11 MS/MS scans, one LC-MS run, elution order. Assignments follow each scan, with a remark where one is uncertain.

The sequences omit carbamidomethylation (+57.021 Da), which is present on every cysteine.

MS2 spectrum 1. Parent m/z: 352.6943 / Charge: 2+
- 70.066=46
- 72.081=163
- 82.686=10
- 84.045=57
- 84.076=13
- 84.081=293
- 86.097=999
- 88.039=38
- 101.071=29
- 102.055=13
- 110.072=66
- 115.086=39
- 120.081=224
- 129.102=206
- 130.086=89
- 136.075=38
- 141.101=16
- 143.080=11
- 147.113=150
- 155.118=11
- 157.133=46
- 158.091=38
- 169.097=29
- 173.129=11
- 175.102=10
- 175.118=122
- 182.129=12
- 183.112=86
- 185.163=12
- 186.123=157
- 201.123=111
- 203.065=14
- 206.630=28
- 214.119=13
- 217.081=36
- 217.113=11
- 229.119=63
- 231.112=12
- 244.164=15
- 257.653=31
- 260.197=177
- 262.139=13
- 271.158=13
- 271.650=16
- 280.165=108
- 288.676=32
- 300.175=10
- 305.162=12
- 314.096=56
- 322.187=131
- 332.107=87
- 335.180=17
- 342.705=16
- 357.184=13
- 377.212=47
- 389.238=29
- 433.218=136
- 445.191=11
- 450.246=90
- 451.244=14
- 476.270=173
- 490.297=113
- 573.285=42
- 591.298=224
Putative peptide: unidentified

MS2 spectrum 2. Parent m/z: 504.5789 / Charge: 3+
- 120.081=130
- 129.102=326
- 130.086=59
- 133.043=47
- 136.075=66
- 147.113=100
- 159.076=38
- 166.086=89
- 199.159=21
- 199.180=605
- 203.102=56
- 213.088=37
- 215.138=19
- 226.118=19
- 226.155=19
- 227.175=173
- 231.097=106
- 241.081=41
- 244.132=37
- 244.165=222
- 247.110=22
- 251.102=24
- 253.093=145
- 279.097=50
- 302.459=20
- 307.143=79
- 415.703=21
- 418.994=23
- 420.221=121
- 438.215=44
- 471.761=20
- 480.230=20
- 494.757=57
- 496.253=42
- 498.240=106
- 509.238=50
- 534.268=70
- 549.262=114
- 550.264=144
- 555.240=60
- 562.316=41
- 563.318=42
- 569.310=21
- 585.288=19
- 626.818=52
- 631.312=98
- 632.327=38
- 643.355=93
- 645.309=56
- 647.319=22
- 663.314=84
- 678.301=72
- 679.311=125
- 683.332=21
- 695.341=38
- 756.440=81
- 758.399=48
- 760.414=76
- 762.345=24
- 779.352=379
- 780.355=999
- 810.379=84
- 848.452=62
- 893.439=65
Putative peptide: not identified

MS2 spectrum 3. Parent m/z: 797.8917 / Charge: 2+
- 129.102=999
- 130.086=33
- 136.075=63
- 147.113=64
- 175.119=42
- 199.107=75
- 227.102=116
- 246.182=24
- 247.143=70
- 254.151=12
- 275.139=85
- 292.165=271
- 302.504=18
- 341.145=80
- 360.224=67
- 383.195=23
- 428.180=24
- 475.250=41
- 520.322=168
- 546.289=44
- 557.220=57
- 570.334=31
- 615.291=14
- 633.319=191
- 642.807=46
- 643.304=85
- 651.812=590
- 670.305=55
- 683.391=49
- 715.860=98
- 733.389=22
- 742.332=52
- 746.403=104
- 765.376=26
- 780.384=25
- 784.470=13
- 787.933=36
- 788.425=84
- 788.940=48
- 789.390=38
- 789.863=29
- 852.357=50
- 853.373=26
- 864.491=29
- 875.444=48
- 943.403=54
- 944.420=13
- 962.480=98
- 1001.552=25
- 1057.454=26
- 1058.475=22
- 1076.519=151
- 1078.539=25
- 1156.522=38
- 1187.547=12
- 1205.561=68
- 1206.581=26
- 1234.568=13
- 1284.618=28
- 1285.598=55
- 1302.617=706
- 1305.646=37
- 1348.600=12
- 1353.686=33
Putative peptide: unassigned
Several fragments fit a peptide of similar m/z: YKPENSEISADNVK, charge 2, m/z 797.39; its peaks: 147.113 = y(1), 246.182 = y(2), 292.165 = b(2), 360.224 = y(3), 475.250 = y(4), 546.289 = y(5), 633.319 = y(6), 746.403 = y(7), 875.444 = y(8), 962.480 = y(9), 1076.519 = y(10), 1205.561 = y(11), 1302.617 = y(12), 1348.600 = b(12)

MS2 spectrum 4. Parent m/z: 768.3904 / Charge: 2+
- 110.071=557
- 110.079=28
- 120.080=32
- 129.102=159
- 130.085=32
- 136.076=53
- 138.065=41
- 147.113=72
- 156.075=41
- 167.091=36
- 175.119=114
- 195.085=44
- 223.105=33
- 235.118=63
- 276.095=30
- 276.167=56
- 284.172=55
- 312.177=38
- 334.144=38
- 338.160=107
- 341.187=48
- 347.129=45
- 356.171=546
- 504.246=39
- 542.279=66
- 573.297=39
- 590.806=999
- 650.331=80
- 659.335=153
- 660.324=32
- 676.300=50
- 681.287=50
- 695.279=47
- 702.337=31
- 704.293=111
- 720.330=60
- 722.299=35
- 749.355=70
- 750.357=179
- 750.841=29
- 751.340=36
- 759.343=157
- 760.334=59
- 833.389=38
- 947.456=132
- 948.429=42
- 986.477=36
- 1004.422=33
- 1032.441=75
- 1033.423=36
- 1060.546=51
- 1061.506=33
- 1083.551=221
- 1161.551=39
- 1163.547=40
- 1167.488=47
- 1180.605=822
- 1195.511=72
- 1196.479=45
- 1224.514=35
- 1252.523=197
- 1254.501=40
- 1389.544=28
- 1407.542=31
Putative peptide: FAHPPANVEVQNGR
Confidence in the match: favoured
Competing matches: none found
Peak labels: 175.119 = y(1) +R, 1083.551 = y(10), 542.279 = y(10)^2, 1180.605 = y(11) +P, 590.806 = y(11)^2, 659.335 = y(12)^2 +H, 356.171 = b(3) +FAH, 650.331 = y(12)-H2O^2, 338.160 = b(3)-H2O, 235.118 = internal-HP, 110.071 = imm. H, 120.080 = imm. F

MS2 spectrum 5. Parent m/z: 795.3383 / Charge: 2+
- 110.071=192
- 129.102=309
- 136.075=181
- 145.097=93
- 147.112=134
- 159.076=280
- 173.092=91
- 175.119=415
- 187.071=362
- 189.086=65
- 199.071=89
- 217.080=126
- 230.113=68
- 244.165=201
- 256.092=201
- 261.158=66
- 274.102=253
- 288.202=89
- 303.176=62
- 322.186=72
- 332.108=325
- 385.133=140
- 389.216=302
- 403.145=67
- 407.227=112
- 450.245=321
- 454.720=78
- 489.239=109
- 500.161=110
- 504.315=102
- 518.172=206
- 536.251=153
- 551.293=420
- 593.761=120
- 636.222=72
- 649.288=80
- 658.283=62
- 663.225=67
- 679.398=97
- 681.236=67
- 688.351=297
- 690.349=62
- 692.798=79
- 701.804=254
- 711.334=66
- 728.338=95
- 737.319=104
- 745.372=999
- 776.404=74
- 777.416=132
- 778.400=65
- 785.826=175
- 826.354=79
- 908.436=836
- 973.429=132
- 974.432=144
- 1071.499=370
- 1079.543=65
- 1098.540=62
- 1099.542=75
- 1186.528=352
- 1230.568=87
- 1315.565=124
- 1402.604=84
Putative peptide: unassigned

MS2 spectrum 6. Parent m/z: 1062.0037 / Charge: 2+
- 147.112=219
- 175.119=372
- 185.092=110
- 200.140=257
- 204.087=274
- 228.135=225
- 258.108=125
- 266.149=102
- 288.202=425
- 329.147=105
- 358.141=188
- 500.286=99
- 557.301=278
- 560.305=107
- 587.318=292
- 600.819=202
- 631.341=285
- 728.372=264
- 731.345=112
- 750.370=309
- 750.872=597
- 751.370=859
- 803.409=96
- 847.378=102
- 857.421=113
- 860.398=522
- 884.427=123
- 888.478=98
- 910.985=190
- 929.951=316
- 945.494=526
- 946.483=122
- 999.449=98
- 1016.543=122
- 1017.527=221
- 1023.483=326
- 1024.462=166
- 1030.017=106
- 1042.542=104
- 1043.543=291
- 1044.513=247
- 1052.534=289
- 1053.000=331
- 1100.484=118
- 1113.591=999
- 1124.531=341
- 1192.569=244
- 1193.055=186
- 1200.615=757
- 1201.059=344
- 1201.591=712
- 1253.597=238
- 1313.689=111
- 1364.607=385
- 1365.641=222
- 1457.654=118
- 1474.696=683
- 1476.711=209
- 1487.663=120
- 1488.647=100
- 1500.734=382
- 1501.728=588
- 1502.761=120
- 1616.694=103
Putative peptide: unidentified

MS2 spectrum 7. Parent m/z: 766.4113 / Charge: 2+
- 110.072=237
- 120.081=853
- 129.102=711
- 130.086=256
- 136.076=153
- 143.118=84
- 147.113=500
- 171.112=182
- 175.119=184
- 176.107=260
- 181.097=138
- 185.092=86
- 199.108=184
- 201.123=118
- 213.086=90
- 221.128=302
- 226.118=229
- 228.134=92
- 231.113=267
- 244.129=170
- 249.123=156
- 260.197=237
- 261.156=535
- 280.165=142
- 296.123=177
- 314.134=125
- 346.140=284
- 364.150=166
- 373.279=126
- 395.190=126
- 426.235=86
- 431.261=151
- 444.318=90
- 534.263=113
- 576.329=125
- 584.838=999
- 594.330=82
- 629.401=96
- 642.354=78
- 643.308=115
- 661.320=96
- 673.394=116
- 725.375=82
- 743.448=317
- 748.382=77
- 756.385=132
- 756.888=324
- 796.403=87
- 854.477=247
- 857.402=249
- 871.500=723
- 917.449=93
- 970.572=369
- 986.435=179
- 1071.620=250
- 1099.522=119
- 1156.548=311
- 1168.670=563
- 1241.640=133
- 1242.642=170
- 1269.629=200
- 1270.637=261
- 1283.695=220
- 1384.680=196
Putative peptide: VEDKSVAMQNGIIK
Confidence in the match: outside chance
Competing matches: RLKDEQGNAM[+15.9949]LLK - outside chance
Peak labels (first sequence): 147.113 = y(1) +K, 260.197 = y(2) +I, 373.279 = y(3) +I, 129.102 = y(1)-H2O, 130.086 = y(1)-NH3, 201.123 = a(2)
Further peaks fit a co-eluting peptide: EVDRLEDELGINK, charge 2, m/z 765.40; its peaks: 261.156 = y(2), 431.261 = y(4), 857.402 = b(7), 1099.522 = b(9), 1156.548 = b(10), 1269.629 = b(11)

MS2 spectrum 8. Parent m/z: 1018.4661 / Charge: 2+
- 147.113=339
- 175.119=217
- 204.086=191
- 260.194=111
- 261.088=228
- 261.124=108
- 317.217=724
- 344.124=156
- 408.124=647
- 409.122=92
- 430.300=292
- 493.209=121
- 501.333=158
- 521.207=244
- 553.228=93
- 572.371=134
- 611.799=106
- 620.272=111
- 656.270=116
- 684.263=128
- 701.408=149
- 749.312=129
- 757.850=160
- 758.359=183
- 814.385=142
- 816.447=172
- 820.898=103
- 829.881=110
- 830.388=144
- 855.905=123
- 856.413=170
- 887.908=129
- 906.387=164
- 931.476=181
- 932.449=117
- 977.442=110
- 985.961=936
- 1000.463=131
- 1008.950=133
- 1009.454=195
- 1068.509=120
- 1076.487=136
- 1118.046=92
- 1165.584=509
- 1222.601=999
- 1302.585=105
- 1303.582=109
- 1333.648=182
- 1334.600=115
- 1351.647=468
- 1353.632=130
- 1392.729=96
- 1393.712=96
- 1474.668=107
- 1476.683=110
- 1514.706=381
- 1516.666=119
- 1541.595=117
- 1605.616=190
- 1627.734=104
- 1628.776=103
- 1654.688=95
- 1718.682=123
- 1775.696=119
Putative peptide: no peptide assigned

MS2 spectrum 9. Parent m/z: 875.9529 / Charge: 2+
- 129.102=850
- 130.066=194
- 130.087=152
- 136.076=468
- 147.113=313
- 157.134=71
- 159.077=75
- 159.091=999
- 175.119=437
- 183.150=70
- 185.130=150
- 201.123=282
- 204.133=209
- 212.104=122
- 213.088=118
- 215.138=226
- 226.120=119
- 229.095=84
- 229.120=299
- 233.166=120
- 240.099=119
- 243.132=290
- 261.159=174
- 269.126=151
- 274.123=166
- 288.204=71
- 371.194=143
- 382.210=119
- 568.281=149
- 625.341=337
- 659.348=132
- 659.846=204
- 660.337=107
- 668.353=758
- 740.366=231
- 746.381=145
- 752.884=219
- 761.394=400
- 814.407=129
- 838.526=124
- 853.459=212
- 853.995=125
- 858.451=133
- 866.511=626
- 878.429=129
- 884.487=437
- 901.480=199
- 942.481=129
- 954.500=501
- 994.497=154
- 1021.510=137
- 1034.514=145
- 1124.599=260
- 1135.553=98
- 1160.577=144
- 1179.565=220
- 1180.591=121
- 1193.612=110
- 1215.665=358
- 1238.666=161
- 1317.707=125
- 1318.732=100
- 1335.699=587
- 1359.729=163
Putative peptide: no confident match

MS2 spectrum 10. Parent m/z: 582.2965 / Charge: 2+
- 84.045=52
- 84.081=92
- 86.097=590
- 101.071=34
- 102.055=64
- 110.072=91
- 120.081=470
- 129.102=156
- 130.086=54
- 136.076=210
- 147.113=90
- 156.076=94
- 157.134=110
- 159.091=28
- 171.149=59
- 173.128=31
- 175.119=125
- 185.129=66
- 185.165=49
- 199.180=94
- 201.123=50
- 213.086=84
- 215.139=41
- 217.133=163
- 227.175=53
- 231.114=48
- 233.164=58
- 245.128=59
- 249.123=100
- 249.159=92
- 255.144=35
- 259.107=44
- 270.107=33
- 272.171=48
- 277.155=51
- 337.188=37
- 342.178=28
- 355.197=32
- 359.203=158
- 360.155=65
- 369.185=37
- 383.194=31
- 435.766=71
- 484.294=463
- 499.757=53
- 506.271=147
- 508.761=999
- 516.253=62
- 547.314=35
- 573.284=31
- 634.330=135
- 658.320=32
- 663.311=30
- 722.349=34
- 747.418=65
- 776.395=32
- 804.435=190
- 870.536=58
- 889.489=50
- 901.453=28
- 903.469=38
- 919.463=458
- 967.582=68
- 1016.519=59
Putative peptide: no peptide assigned

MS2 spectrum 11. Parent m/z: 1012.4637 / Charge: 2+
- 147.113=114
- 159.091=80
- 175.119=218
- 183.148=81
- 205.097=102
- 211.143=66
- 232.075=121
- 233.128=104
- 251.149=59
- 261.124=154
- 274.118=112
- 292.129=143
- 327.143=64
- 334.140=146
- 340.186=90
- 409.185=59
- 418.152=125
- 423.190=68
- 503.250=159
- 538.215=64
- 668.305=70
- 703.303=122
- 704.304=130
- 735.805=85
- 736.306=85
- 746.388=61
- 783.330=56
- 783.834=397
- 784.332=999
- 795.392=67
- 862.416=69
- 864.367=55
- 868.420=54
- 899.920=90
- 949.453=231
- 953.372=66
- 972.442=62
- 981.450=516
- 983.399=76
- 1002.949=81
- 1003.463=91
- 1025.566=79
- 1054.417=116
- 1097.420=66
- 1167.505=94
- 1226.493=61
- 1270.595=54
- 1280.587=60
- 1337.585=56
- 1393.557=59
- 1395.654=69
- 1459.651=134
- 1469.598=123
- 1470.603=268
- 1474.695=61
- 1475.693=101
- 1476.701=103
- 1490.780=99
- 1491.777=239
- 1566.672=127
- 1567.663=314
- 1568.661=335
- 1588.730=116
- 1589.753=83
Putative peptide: unassigned

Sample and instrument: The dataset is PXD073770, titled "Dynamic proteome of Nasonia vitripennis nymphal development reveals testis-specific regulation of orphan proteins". The biological material was derived from Nasonia vitripennis. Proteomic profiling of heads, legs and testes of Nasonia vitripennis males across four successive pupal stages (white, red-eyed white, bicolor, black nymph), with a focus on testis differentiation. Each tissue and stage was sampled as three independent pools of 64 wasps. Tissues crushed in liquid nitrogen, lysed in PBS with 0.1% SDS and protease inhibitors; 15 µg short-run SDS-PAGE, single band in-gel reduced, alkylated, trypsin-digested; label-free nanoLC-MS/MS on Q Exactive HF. The enzyme used for digestion was trypsin. Measured on Q Exactive HF.